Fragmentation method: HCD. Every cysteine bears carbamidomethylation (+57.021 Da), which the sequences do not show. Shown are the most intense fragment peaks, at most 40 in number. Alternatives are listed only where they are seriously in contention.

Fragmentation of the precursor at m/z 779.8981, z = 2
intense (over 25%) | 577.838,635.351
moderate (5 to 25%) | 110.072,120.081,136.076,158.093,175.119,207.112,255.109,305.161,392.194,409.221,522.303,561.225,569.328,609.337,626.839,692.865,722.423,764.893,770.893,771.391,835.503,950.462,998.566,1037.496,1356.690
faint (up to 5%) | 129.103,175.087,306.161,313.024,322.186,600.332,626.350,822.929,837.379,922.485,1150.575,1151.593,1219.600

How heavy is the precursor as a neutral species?
Result 1557.782 Da; calc: (m/z − 1.00728) × 2.

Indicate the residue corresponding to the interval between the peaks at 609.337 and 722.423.
A difference of 113.086 is observed; it matches leucine or isoleucine (L/I), residue mass 113.084.

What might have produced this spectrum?
#1 SSDDRYLLSLSFR: 0.99

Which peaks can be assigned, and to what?
635.351: y10++, 577.838: y9++, 998.566: y8+, 771.391: p-NH3++, 175.119: y1+, 722.423: y6+, 770.893: p-H2O++, 609.337: y5+, 120.081: Imm-F, 835.503: y7+, 409.221: y3+, 569.328: y9-NH3++, 305.161: y2-NH3+, 1037.496: b9+, 136.076: Imm-Y, 692.865: y11++, 158.093: y1-NH3+, 561.225: b5+, 392.194: y3-NH3+, 626.839: y10-NH3++, 950.462: b8+, 522.303: y4+, 626.350: y10-H2O++, 1150.575: b10+, 1219.600: b11-H2O+, 837.379: b7+, 322.186: y2+

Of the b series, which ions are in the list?
b5, b7, b8, b9 and b10.

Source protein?
Suppressor of cytokine signaling 6 (SOCS6, O14544), residues 411 to 423.

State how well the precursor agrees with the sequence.
We calculate m/z 779.8966, so the error is +1.9 ppm.